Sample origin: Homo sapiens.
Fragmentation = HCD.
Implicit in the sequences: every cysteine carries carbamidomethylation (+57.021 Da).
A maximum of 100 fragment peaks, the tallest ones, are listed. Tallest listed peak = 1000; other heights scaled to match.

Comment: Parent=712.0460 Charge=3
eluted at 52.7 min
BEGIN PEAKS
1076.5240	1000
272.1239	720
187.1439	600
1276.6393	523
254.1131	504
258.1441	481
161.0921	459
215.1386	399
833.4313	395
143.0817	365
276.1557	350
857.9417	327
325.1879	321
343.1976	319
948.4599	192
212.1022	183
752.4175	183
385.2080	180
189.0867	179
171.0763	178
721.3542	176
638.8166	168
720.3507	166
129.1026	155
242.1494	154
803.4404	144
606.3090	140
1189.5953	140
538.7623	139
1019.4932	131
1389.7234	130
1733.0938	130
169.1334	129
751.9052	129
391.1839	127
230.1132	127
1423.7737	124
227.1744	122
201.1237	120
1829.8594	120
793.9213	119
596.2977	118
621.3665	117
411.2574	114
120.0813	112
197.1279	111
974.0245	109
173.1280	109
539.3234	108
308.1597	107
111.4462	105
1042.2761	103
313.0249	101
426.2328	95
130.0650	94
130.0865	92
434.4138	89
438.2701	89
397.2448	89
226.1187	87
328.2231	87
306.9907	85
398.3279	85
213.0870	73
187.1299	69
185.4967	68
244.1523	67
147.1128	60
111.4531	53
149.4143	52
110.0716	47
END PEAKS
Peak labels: 129.1026 y1-H2O | 130.0865 y1-NH3 | 147.1128 y1 | 161.0921 a2 | 171.0763 b2-H2O | 173.1280 internal-LS-CO | 187.1439 internal-TI-CO | 189.0867 b2 | 197.1279 internal-TI-H2O | 201.1237 internal-LS | 212.1022 internal-QT-H2O | 215.1386 internal-TI | 227.1744 internal-LL | 230.1132 internal-QT | 242.1494 internal-IQ | 258.1441 y2-H2O | 272.1239 b3-H2O | 276.1557 y2 | 325.1879 internal-TIQ-H2O | 328.2231 internal-TLL | 343.1976 internal-TIQ | 385.2080 b4-H2O | 391.1839 y3 | 538.7623 y10²⁺ | 606.3090 y5 | 638.8166 y12²⁺ | 720.3507 y6 | 751.9052 y14²⁺ | 793.9213 y15-NH3²⁺ | 833.4313 y7 | 857.9417 y16-NH3²⁺ | 948.4599 y8 | 1019.4932 y9 | 1076.5240 y10 | 1189.5953 y11 | 1276.6393 y12 | 1389.7234 y13
ID: TSTIQTLLSLGADINSKDEK
Reliability: 0.99
Molecular formula: C90H156N24O35 | Monoisotopic mass: 2133.1165 Da | Matched intensity: 69% | Bonds covered: 14 of 19 | Protein match: Ankyrin repeat domain-containing protein 16 (ANKRD16, Q6P6B7) | Location: 287-306 | Organism: Homo sapiens | Precursor neutral mass: 2133.116 Da | Residues whose order the peaks leave open: T1-S2, T3-T6, S16-K17